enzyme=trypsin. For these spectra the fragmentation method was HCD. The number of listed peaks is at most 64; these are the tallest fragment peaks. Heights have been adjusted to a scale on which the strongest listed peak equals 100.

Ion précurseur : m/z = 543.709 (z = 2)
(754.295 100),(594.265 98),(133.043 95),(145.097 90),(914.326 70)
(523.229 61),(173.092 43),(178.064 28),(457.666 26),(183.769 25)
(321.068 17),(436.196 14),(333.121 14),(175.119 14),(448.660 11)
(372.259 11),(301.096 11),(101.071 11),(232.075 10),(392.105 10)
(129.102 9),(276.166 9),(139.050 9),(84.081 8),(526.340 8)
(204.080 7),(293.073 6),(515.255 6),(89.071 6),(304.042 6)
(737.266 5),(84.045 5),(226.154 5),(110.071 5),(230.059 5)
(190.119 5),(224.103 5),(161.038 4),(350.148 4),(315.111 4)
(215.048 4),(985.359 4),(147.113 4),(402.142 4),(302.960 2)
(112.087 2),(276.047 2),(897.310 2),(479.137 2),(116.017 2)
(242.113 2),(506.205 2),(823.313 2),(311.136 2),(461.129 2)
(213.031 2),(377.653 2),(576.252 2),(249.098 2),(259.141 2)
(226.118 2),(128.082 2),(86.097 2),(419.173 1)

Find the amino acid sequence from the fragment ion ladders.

The neutral mass of the precursor (m/z 543.709, 2+) is 1085.403 Da.

y ladder, starting at 19.018 for water plus a proton, read from the C-terminus:
y1 175.119: +156.101 = R
y2 276.166: +101.047 = T
y3 436.196: +160.030 = C(+57.02)
y4 523.229: +87.033 = S
y5 594.265: +71.036 = A
y6 754.295: +160.030 = C(+57.02)
y7 914.326: +160.031 = C(+57.02)
y8 985.359: +71.033 = A
Subtracting the last y ion from MH+: 101.05 = T

b ions: N-terminus first, starting mass one proton (1.007):
b2 173.092: +172.085 = a gap (could be A + T, in either order)
b3 333.121: +160.029 = C(+57.02)

The match is TAC[Carbamidomethyl]C[Carbamidomethyl]ASC[Carbamidomethyl]TR (calculated mass 1085.405 Da).

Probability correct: 99%
Annotated peaks:
175.119  y1 +R
276.166  y2 +T
436.196  y3 +C[Carbamidomethyl]
523.229  y4 +S
594.265  y5 +A
754.295  y6 +C[Carbamidomethyl]
377.653  y6++
914.326  y7 +C[Carbamidomethyl]
457.666  y7++
985.359  y8 +A
173.092  b2 +TA
333.121  b3 +C[Carbamidomethyl]
259.141  y2-NH3
419.173  y3-NH3
506.205  y4-NH3
576.252  y5-H2O
737.266  y6-NH3
448.660  y7-H2O++
315.111  b3-H2O
145.097  a2
204.080  internal-AC[Carbamidomethyl]-CO
232.075  internal-AC[Carbamidomethyl]
293.073  internal-C[Carbamidomethyl]C[Carbamidomethyl]-CO
321.068  internal-C[Carbamidomethyl]C[Carbamidomethyl]
392.105  internal-AC[Carbamidomethyl]C[Carbamidomethyl]
479.137  internal-C[Carbamidomethyl]C[Carbamidomethyl]AS
112.087  imm(R-NH3)
133.043  imm(C(cam))